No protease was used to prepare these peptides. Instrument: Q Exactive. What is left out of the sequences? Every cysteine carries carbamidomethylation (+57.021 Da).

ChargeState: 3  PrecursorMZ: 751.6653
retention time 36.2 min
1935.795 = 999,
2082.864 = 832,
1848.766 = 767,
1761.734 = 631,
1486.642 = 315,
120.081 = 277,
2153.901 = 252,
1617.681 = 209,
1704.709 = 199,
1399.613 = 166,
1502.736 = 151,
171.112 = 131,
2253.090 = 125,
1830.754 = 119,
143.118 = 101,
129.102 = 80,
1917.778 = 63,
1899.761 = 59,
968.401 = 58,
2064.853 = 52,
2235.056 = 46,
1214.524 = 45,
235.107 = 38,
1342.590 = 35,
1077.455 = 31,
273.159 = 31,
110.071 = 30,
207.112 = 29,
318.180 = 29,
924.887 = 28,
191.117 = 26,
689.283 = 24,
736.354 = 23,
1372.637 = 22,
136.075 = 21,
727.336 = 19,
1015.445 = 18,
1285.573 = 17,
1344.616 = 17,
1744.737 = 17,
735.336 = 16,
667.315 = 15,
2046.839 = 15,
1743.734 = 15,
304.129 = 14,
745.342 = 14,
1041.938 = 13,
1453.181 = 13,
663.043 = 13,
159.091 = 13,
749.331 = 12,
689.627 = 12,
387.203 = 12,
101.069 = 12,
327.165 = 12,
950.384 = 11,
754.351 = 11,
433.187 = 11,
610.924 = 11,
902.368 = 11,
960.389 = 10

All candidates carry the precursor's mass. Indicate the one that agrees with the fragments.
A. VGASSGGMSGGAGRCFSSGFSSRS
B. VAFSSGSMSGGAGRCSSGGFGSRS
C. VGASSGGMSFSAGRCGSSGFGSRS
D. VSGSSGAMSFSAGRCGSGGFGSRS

Result: B, VAFSSGSMSGGAGRCSSGGFGSRS.

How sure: 99%
Matched peaks: 120.081 = immonium F, 143.118 = a2, 171.112 = b2, 207.112 = int FS-CO, 235.107 = int FS, 318.180 = b3, 387.203 = b4-H2O, 667.315 = y7, 749.331 = b8-H2O, 754.351 = y8, 924.887 = y20++, 1041.938 = y22++, 1077.455 = y23++, 1214.524 = y12, 1285.573 = y13, 1342.590 = y14, 1399.613 = y15, 1486.642 = y16, 1617.681 = y17, 1704.709 = y18, 1743.734 = y19-H2O, 1744.737 = y19-H2O 13C, 1761.734 = y19, 1830.754 = b20-NH3, 1848.766 = y20, 1917.778 = y21-H2O, 1935.795 = y21, 2064.853 = y22-H2O, 2082.864 = y22, 2153.901 = y23